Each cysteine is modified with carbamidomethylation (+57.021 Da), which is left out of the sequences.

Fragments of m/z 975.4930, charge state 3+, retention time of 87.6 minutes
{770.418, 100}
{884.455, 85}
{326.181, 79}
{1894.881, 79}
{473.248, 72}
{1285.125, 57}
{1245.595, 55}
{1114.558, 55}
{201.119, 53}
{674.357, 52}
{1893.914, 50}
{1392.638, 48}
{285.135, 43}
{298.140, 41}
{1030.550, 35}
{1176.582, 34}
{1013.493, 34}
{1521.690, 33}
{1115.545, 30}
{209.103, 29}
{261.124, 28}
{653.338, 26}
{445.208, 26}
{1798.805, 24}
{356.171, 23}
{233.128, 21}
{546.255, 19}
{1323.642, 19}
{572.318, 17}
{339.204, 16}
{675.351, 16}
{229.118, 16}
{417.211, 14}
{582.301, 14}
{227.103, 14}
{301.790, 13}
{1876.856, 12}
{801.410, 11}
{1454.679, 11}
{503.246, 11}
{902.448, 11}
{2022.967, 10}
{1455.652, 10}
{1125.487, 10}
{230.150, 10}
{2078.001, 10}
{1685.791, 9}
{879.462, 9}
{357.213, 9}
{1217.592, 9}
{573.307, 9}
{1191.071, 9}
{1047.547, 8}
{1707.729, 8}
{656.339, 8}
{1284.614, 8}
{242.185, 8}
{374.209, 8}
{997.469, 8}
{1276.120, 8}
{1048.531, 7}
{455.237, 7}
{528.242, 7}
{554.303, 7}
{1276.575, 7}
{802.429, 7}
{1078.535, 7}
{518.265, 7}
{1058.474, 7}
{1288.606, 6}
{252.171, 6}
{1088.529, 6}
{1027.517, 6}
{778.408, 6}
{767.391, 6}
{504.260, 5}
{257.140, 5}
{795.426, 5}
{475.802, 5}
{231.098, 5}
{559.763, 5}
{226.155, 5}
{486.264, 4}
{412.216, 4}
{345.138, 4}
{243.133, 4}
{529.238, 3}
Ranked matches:
#1 DLKPEAFTKPYLEFMTENPTVFHAV, confident
Chemical formula: C137H202N30O39S | Error: +3.6 ppm | Cleavages seen: 15 of 24 | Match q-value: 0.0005 | Protein: Vacuolar aminopeptidase 1 (SMACR_04402, A0A8S8ZKZ4) | Protein positions: 55-79 | Protein's organism: Sordaria macrospora | Measured neutral mass: 2923.457 Da | Peptide ends: one end was not made by the enzyme
Assigned peaks: y3 = 326.181, y4 = 473.248, y5 = 572.318, y7 = 770.418, y8 = 884.455, y9 = 1013.493, y10 = 1114.558, y11 = 1245.595, y12 = 1392.638, y13 = 1521.690, y16 = 1894.881, y17 = 2022.967, y22^2+ = 1284.614, b2 = 229.118, b3 = 357.213, b7 = 801.410, b8 = 902.448, b9 = 1030.550, y4-H2O = 455.237, y16-H2O = 1876.856, y22-NH3^2+ = 1276.120, b3-H2O = 339.204, b16-H2O = 1893.914, b21-H2O^2+ = 1217.592, a2 = 201.119, int(HA) = 209.103, int(KP) = 226.155, int(PE) = 227.103, int(TK) = 230.150, int(TE) = 231.098, int(PY-CO) = 233.128, int(LK) = 242.185, int(LE) = 243.133, int(FH-CO) = 257.140, int(PY) = 261.124, int(FH) = 285.135, int(PEA) = 298.140, int(TEN) = 345.138, int(FHA) = 356.171, int(NPTV) = 412.216, int(PEAF) = 445.208, int(PYLE) = 503.246, int(PEAFT) = 546.255, int(PTVFH) = 582.301, int(PTVFHA) = 653.338

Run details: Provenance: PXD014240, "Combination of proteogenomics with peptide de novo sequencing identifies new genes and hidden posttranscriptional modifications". Sample organism: Sordaria macrospora. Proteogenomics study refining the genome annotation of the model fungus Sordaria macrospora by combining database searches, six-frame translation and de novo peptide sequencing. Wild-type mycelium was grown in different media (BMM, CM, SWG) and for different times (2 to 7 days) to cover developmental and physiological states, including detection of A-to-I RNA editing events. Recorded for this sample: strain: R19027 (wild type); genotype: wild type; genome: PRJNA391581; material: mycelium; time: 7 days; medium: BMM liquid medium; method: trypsin digestion, pH 8. Protein digestion was performed with trypsin.